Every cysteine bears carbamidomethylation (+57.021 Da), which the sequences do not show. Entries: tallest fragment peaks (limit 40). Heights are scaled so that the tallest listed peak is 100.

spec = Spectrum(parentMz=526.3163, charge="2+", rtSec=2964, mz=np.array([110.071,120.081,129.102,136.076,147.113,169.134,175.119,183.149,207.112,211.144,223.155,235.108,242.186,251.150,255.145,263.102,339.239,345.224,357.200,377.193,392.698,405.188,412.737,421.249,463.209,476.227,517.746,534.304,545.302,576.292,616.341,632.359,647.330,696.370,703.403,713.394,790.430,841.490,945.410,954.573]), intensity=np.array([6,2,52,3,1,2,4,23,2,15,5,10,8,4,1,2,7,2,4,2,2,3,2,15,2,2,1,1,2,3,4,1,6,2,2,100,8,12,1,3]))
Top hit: PLKPAAEVAR
Probability correct: 99%
Calculated mass: 1050.6186 Da | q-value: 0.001 | Precursor neutral mass: 1050.618 Da
What each peak is:
175.119	y1
183.149	a2
211.144	b2
242.186	int(LK)
339.239	b3
345.224	y3
357.200	y7^2
412.737	y8-17^2
421.249	y8^2
545.302	y5
616.341	y6
696.370	y7-17
713.394	y7
841.490	y8
954.573	y9

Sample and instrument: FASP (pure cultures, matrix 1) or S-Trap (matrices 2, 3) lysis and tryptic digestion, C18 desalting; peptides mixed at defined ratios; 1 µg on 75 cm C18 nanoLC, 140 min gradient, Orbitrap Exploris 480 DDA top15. The proteins were cleaved with trypsin. The mass spectrometer used was Orbitrap Exploris 480, with HCD as the fragmentation method.